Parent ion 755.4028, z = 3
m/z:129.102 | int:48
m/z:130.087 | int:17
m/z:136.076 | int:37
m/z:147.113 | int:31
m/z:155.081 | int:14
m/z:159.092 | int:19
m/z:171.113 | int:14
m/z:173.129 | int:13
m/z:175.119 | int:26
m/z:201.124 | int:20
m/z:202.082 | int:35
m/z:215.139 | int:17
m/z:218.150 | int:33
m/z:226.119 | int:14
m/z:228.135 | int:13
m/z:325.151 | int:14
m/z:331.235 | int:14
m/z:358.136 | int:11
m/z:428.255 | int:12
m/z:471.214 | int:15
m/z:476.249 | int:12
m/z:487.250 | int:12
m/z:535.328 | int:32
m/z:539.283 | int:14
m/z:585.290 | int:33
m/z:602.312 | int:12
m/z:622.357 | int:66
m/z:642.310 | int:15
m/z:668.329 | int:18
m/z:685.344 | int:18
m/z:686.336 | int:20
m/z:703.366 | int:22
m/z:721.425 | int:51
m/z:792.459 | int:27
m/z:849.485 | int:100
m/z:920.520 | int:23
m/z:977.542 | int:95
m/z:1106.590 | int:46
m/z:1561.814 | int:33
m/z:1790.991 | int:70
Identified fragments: 849.485 y9, 977.542 y11, 622.357 y6, 721.425 y7, 129.102 y1-H2O, 1106.590 y12, 202.082 b2, 585.290 b6-NH3, 1561.814 y17, 218.150 y2, 535.328 y5, 147.113 y1, 792.459 y8, 920.520 y10, 703.366 b7, 686.336 b7-NH3, 201.124 y2-NH3, 685.344 b7-H2O, 215.139 int. LT, 130.087 y1-NH3, 471.214 b5-H2O, 155.081 int. PG, 331.235 y3, 171.113 int. AV, 228.135 int. GAV, 602.312 b6, 358.136 b4-H2O
Call: NSSSLLTPGSTLEGAGAVSGFLAK
How sure: 99%
Alternative assignments: n/a
Modified residues: none
Chemical formula: C98H162N26O35
Theoretical neutral mass: 2263.1696 Da
Share of listed intensity explained: 76%
Backbone bonds with an ion: 14 of 23
From protein: IPTL-CTERM protein sorting domain-containing protein (MELA_00855, A0A564ZIL9)
Position in protein: 212-235
Taxon: Candidatus Methylomirabilis
Precursor neutral mass: 2263.187 Da
Peptide ends: one end was not made by the enzyme
Order not fixed by the main ion series: N1-S2, S3-L6, P8-L12, G20-F21

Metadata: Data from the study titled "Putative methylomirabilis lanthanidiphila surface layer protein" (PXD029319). The biological source of the sample is Candidatus Methylomirabilis lanthanidiphila. The peptides come from proteins digested with trypsin. The mass spectrometer was Q Exactive.